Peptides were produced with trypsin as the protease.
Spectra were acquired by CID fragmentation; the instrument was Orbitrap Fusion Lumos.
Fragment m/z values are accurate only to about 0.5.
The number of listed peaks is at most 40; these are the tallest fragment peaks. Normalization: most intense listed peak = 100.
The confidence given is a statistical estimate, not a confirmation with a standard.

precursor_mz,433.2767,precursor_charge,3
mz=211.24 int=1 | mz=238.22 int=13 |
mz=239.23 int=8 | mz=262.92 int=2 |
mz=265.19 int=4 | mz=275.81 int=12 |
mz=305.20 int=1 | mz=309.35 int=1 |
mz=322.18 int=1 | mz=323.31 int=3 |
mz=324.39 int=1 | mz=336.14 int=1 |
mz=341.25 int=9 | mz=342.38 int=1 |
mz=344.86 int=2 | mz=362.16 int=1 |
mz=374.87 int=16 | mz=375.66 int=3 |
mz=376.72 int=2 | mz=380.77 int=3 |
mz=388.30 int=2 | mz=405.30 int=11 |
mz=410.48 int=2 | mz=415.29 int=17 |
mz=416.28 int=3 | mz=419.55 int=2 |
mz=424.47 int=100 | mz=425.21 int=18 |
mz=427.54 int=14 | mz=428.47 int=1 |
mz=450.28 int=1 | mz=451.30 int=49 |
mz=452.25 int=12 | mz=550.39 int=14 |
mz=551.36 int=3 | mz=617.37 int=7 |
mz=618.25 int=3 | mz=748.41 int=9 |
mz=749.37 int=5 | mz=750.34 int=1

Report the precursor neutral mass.
1296.808 Da, the result of (m/z minus 1.00728) times 3.

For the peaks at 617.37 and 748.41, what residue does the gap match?
The separation is 131.04, consistent with methionine (M) at residue mass 131.04.

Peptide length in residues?
Number of residues: 7.

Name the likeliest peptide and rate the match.
[TMTpro]-ALGAMVK[TMTpro]
Confidence: 99%

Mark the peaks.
{"y(2)^2+": 275.81, "y(3)^2+": 341.25, "b(5)^2+": 374.87, "y(5)^2+": 405.30, "b(6)-H2O^2+": 415.29, "b(6)^2+": 424.47, "p-H2O^3+": 427.54, "y(1)": 451.30, "y(1) isotope": 452.25, "y(2)": 550.39, "y(2) isotope": 551.36, "b(4)": 617.37, "b(4) isotope": 618.25, "b(5)": 748.41, "b(5) isotope": 749.37}

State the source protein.
Stalled ribosome sensor GCN1 (GCN1, Q92616), residues 1680 to 1686.

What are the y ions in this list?
y1, y2, y3 and y5.

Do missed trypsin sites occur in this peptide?
There are none.

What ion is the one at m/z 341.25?
At m/z 341.25 the ion is y(3)^2+, which denotes the last 3 residues (MVK), charge 2+.